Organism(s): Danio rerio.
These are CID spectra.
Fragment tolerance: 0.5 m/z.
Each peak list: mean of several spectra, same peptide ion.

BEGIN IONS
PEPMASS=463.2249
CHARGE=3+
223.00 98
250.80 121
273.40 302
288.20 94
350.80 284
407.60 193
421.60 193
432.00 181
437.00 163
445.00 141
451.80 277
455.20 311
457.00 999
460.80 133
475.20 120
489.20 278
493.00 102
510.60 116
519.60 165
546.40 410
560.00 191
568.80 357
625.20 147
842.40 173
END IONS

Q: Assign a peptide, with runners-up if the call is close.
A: SYVSSGGGFGGGSLR - confident

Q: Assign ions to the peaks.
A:
* 223.00 = a2
* 273.40 = y6^2+
* 288.20 = y2
* 421.60 = b9^2+
* 432.00 = y4
* 437.00 = b4
* 489.20 = y5
* 519.60 = y12^2+
* 546.40 = y6
* 842.40 = b9

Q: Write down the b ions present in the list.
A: b4 and b9.

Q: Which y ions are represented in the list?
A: y2, y4, y5, y6 and y12.